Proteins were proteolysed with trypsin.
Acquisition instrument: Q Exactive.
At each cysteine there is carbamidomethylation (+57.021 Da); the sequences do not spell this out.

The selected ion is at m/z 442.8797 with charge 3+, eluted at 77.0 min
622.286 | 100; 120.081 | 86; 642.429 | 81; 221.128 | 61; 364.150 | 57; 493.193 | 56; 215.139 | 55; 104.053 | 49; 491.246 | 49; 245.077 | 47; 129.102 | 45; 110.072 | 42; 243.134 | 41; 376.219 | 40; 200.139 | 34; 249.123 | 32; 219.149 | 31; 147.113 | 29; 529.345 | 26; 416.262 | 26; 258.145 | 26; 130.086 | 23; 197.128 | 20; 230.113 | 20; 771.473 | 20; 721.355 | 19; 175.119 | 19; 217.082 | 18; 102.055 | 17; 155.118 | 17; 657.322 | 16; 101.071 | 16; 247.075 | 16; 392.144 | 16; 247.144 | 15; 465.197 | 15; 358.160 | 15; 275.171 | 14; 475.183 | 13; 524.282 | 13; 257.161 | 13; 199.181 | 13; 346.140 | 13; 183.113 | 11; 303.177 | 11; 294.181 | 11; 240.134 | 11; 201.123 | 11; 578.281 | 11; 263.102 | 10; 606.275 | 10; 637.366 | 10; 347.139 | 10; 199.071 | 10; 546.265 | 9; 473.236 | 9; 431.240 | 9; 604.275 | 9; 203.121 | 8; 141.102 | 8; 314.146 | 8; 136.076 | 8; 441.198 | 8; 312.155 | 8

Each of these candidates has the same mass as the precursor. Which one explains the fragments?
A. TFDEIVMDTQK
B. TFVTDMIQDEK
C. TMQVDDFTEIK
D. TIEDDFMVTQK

The answer is A. In terms of matched b and y ions, the counts are 10 for A, 2 for B, 2 for C and 4 for D.

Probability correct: 99%
Peak labels:
* 101.071 = Imm-Q
* 102.055 = Imm-E
* 104.053 = Imm-M
* 120.081 = Imm-F
* 129.102 = y_1-H2O
* 130.086 = y_1-NH3
* 147.113 = y_1
* 199.071 = internal DT-H2O
* 215.139 = internal EI-CO
* 217.082 = internal DT
* 221.128 = a_2
* 230.113 = internal TQ
* 243.134 = internal EI
* 245.077 = internal DE
* 247.075 = internal MD
* 249.123 = b_2
* 257.161 = y_2-H2O
* 258.145 = y_2-NH3
* 263.102 = internal FD
* 275.171 = y_2
* 346.140 = b_3-H2O
* 358.160 = internal DEI
* 364.150 = b_3
* 376.219 = y_3
* 392.144 = internal FDE
* 465.197 = a_4
* 473.236 = y_4-H2O
* 475.183 = b_4-H2O
* 491.246 = y_4
* 493.193 = b_4
* 578.281 = a_5
* 604.275 = y_5-H2O
* 606.275 = b_5
* 622.286 = y_5
* 721.355 = y_6